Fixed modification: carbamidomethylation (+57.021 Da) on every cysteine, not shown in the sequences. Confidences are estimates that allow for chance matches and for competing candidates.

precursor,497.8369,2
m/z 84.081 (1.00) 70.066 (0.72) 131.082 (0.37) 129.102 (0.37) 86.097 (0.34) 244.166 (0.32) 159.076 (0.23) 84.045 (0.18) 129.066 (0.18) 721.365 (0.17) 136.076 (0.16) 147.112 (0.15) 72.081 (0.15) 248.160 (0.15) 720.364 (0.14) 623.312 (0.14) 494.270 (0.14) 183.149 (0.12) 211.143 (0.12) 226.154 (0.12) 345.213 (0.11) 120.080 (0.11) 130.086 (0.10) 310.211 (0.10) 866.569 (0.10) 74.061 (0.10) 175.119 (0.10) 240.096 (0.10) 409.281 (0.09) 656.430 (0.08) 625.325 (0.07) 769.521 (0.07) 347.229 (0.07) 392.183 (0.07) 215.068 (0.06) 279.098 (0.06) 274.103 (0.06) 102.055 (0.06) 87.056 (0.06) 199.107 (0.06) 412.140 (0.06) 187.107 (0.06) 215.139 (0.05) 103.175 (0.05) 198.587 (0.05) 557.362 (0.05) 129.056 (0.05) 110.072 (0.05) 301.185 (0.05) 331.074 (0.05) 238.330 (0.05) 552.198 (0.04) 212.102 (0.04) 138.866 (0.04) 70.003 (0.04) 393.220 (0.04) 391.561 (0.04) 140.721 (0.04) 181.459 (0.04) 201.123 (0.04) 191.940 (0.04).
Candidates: {"KPLVVLTPK": "99%"}
Modifications: none | Elemental formula: C48H87N11O11 | Calculated monoisotopic mass: 993.6587 Da | Mass error: +0.6 ppm | Intensity explained: 52% | Backbone bonds with an ion: 7 of 8 | Neutral mass: 993.659 Da
Identified fragments: 70.066 = immonium P, 72.081 = immonium V, 74.061 = immonium T, 84.081 = immonium K-NH3, 86.097 = immonium L/I, 129.102 = y1-H2O, 130.086 = y1-NH3, 147.112 = y1, 211.143 = b4-NH3++, 226.154 = b2, 244.166 = y2, 310.211 = internal-PLV, 345.213 = y3, 409.281 = internal-PLVV, 557.362 = y5, 656.430 = y6, 769.521 = y7, 866.569 = y8

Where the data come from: Digestion enzyme: trypsin. Instrument used: Q Exactive. Fragmentation used: HCD.